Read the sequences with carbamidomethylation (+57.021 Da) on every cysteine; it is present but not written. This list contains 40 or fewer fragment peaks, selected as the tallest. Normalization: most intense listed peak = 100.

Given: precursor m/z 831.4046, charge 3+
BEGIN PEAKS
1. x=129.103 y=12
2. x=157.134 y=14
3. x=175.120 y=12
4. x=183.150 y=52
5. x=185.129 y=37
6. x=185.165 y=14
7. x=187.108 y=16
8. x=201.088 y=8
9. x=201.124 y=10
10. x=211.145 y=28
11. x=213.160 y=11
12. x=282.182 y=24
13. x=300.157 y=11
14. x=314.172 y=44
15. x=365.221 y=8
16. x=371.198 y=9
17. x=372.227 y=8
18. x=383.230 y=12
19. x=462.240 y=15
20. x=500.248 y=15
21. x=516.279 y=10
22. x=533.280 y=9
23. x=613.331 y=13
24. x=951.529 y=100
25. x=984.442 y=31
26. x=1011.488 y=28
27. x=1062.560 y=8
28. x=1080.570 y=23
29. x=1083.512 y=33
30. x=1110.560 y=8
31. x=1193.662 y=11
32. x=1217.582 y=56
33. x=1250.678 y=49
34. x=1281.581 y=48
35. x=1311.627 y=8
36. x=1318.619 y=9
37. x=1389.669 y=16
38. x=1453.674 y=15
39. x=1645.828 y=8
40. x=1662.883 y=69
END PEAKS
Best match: DVTDGRGPDAVIDAVGTEAHGSPAGK
Probability: 0.90
PTMs: none | Elemental formula: C103H166N32O40 | Intensity explained: 17% | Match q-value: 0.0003 | Protein: Formaldehyde dismutase (fdm1, A0ABY3YVS7) | Neutral mass: 2491.192 Da | Residues the ladder does not order: D1-A10, I12-D13, G16-H20, G21-S22, P23-K26
Assignments: 1083.512 = b11+, 984.442 = b10+, 1011.488 = y11+, 187.108 = a2+, 129.103 = y1-H2O+, 516.279 = y6+, 372.227 = y4+, 1110.560 = y12+, 1311.627 = b13+

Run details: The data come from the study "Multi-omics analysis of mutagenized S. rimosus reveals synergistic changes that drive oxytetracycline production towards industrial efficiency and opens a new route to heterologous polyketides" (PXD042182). Species: Streptomyces rimosus subsp. rimosus. Experimental condition: material: cells. Peptides were produced with trypsin as the protease. MS instrument: Q Exactive HF. Note that fragments of known charge are reported as if singly charged.